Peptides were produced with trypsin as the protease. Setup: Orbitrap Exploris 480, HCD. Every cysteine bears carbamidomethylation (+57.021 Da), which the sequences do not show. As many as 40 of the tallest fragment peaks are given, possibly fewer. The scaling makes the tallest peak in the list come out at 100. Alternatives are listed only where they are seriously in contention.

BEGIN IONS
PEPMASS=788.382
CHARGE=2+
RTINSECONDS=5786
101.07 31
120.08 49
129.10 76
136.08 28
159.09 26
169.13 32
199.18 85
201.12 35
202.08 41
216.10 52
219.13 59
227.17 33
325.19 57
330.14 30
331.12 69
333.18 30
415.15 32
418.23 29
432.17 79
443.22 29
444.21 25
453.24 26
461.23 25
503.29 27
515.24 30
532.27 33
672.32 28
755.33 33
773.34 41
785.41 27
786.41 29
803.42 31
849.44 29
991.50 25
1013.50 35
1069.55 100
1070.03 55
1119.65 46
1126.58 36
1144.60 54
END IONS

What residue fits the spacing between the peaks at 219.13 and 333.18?
A difference of 114.05 is observed; it matches asparagine (N), residue mass 114.04.

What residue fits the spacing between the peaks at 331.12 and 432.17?
Peak-to-peak difference 101.05; matches threonine (T), residue mass 101.05.

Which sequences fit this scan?
TNDTPMIGTLAGANSL
Assignment confidence: 90%
Next best: none close

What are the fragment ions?
432.17: b4; 331.12: b3; 219.13: y2; 1144.60: y12; 216.10: b2; 202.08: NS internal; 773.34: b7; 1126.58: y12-H2O; 201.12: y2-H2O; 532.27: y6; 755.33: b7-H2O; 415.15: b4-NH3; 803.42: y9; 333.18: y3; 330.14: GANS internal; 515.24: y6-NH3; 786.41: y9-NH3; 443.22: y5-H2O; 785.41: y9-H2O; 444.21: y5-NH3; 461.23: y5